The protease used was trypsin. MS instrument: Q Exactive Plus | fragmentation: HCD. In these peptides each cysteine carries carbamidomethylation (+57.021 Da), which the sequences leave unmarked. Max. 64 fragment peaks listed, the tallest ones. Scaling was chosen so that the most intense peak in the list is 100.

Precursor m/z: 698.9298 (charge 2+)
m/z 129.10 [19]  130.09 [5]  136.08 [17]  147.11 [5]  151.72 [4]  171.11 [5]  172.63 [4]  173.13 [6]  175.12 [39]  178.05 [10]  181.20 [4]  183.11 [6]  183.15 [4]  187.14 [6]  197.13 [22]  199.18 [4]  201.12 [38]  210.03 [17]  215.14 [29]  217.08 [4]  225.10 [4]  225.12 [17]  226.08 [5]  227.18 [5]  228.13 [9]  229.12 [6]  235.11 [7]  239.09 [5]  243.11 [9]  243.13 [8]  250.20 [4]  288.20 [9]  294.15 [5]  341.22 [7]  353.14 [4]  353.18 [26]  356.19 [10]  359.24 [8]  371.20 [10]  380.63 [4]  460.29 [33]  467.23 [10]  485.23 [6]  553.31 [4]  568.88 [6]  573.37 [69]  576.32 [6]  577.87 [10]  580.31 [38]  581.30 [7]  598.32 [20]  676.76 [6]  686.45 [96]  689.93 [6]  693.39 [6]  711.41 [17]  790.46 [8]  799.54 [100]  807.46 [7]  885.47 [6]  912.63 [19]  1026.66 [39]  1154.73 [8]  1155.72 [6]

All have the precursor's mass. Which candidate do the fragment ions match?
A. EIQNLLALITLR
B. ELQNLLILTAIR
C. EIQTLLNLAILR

Option B. Matched fragment ions of the b and y series: 13 for A, 16 for B and 7 for C.

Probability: 99%
Annotation:
y7+ 799.54
y6+ 686.45
y5+ 573.37
y1+ 175.12
y9+ 1026.66
b5-H2O+ 580.31
y4+ 460.29
a2+ 215.14
b3-H2O+ 353.18
b5+ 598.32
y8+ 912.63
b2-H2O+ 225.12
b6+ 711.41
y10++ 577.87
b3+ 371.20
b4-H2O+ 467.23
int(LQN) 356.19
int(QN) 243.11
y2+ 288.20
int(NL) 228.13
b2+ 243.13
y10+ 1154.73
y3+ 359.24
b5-NH3+ 581.30
b7-NH3+ 807.46
int(NLL) 341.22
p-H2O++ 689.93
b6-H2O+ 693.39
b4+ 485.23
int(LL) 227.18
int(LL-CO) 199.18